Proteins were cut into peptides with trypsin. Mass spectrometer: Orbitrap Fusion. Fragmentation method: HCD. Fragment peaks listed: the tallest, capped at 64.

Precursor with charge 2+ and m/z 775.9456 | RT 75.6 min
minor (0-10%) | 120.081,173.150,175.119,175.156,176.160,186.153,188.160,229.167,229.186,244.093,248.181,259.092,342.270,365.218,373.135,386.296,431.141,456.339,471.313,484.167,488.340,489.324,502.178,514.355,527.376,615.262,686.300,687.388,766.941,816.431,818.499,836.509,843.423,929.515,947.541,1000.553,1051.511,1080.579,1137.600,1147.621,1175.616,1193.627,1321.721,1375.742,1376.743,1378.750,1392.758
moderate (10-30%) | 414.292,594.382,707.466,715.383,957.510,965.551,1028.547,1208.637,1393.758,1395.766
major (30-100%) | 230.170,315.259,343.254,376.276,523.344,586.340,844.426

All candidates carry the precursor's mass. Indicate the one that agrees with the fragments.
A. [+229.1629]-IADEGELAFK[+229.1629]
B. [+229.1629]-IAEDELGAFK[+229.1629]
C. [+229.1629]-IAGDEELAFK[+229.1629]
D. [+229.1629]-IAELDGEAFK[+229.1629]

(C)

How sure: very strong
Fragment assignments:
230.170 cleaved tag
586.340 b4
343.254 b1
844.426 b6
376.276 y1
315.259 a1
523.344 y2
594.382 y3
957.510 b7
1028.547 b8
1208.637 y9
414.292 b2
707.466 y4
965.551 y6
715.383 b5
1137.600 y8
816.431 a6
836.509 y5
1175.616 b9
929.515 a7
471.313 b3
687.388 a5
766.941 parent-H2O(2+)
386.296 a2
1080.579 y7
947.541 y6-H2O
1147.621 a9
1000.553 a8
373.135 int AGDE
244.093 int AGD
120.081 Imm-F
818.499 y5-H2O
431.141 int GDEE
259.092 int EE